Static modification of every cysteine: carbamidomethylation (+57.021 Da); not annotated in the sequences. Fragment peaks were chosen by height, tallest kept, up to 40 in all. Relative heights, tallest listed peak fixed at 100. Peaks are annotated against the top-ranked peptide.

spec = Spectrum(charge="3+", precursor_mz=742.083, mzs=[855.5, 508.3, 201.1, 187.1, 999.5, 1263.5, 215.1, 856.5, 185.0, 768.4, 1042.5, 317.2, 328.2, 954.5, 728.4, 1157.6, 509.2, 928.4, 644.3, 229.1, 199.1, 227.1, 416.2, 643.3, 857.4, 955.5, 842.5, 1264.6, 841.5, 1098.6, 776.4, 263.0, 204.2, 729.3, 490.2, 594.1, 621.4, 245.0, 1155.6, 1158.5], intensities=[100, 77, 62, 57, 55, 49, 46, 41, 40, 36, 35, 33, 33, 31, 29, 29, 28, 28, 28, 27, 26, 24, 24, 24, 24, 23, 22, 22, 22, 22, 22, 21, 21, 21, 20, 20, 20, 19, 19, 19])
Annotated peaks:
- y1, 185.0
- a2, 201.1
- b4++, 215.1
- b2, 229.1
- b3, 328.2
- y4-H2O, 490.2
- y4, 508.3
- y4 isotope, 509.2
- y5, 621.4
- y6, 768.4
- y7, 855.5
- y7 isotope, 856.5
- y8, 954.5
- y8 isotope, 955.5
- b9, 1042.5
- b10, 1157.6
- b10 isotope, 1158.5
Match: DIVTESNK(+8.01)FDLVSFIPLLR(+10.01) 99%
Modifications: a heavy SILAC label on K8 and a heavy SILAC label on R19; Chemical formula: C90[13C]12H164N18[15N]6O30; Monoisotopic mass: 2223.2270 Da; Explained intensity: 51%; Backbone bonds with an ion: 11 of 18; Protein's organism: Homo sapiens; Observed mass: 2223.227 Da; Order taken from the database: D1-I2, E5-F9, P16-L18

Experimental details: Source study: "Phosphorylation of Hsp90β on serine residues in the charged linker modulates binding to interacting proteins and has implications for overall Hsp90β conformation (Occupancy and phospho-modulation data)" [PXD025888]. Species: Homo sapiens. Run on Orbitrap Fusion. The fragment scans are low resolution (about ±0.5 m/z).